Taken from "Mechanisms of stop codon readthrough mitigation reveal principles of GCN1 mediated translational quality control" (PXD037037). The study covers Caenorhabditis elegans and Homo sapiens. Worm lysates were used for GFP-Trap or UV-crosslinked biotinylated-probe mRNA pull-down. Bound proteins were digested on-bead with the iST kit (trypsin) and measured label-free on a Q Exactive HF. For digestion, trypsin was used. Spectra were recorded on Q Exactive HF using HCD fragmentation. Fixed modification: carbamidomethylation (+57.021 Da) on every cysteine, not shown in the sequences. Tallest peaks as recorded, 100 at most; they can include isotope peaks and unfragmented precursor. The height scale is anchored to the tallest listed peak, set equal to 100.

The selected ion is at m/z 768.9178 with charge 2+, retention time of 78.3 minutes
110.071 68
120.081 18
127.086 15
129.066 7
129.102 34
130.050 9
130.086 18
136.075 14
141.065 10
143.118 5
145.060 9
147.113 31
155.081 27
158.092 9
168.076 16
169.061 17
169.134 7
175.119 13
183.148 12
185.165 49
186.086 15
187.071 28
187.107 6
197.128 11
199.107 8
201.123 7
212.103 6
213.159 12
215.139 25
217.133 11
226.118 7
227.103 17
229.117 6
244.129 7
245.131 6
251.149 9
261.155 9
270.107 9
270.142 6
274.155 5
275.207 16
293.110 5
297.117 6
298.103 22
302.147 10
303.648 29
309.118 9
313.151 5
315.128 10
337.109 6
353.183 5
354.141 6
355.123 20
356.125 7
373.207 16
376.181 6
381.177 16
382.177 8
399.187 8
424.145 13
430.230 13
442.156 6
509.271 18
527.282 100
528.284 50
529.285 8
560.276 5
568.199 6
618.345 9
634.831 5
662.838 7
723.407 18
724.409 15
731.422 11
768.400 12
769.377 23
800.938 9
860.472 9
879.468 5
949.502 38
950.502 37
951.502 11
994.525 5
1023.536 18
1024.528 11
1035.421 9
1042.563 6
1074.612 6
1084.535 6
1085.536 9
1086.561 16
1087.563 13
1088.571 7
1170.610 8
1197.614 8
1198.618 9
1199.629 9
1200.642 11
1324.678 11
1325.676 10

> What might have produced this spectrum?
* VIGPFYEIVEDKK - 99%

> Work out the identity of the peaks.
mz,ion
120.081,immonium F
129.102,y1-H2O
130.086,y1-NH3
136.075,immonium Y
147.113,y1
185.165,a2
213.159,b2
275.207,y2
302.147,GPF internal
373.207,y3-NH3
618.345,y5
662.838,y11 2+
731.422,y6
860.472,y7
1023.536,y8
1170.610,y9
1324.678,y11
1325.676,y11 isotope